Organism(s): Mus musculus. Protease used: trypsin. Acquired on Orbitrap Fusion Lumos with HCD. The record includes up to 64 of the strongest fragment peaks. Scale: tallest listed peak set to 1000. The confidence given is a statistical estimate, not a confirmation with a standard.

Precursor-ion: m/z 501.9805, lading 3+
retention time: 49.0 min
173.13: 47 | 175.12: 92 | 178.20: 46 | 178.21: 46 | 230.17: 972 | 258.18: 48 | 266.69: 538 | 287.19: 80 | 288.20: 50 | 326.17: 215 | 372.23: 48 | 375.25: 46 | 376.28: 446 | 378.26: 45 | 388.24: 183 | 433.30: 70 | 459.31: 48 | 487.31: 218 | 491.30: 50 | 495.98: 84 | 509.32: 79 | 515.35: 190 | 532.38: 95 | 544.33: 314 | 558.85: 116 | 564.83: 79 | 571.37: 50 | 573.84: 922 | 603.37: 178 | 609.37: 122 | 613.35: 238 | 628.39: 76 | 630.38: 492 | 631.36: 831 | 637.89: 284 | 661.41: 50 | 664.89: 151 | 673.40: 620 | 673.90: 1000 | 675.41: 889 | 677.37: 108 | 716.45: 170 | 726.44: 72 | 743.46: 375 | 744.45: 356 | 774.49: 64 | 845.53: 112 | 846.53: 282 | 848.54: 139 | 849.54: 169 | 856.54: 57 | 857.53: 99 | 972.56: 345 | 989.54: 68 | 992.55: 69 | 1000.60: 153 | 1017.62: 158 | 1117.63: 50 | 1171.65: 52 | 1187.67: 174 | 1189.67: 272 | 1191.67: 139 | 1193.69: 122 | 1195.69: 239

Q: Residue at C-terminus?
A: K, that is, lysine.

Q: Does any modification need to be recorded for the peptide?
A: Yes. Reportable: a TMT 6/10/11-plex tag on the N-terminus and a TMT 6/10/11-plex tag on K10.

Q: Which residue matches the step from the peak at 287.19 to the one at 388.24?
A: A difference of 101.05 is observed; it matches threonine (T), residue mass 101.05.

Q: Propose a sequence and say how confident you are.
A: [TMT6plex]-GTVGSILDRK[TMT6plex] 99%

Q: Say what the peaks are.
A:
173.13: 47 unknown | 175.12: 92 unknown | 178.20: 46 unknown | 178.21: 46 unknown | 230.17: 972 intact tag | 258.18: 48 y2-NH3^2 | 266.69: 538 y2^2 | 287.19: 80 b1 | 288.20: 50 unknown | 326.17: 215 unknown | 372.23: 48 y4-NH3^2 | 375.25: 46 unknown | 376.28: 446 y1 | 378.26: 45 unknown | 388.24: 183 b2 | 433.30: 70 unknown | 459.31: 48 a3 | 487.31: 218 b3 | 491.30: 50 unknown | 495.98: 84 p-H2O^3 | 509.32: 79 y7^2 | 515.35: 190 y2-NH3 | 532.38: 95 y2 | 544.33: 314 b4 | 558.85: 116 y8^2 | 564.83: 79 b9^2 | 571.37: 50 unknown | 573.84: 922 unknown | 603.37: 178 a5 | 609.37: 122 y9^2 | 613.35: 238 b5-H2O | 628.39: 76 unknown | 630.38: 492 y3-NH3 | 631.36: 831 b5 | 637.89: 284 unknown | 661.41: 50 unknown | 664.89: 151 unknown | 673.40: 620 unknown | 673.90: 1000 unknown | 675.41: 889 unknown | 677.37: 108 unknown | 716.45: 170 a6 | 726.44: 72 b6-H2O | 743.46: 375 y4-NH3 | 744.45: 356 b6 | 774.49: 64 unknown | 845.53: 112 unknown | 846.53: 282 unknown | 848.54: 139 unknown | 849.54: 169 unknown | 856.54: 57 y5-NH3 | 857.53: 99 b7 | 972.56: 345 b8 | 989.54: 68 unknown | 992.55: 69 unknown | 1000.60: 153 y7-NH3 | 1017.62: 158 y7 | 1117.63: 50 unknown | 1171.65: 52 unknown | 1187.67: 174 unknown | 1189.67: 272 unknown | 1191.67: 139 unknown | 1193.69: 122 unknown | 1195.69: 239 unknown

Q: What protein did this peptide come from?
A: ATP-binding cassette sub-family E member 1 (Abce1, P61222), residues 182 to 191.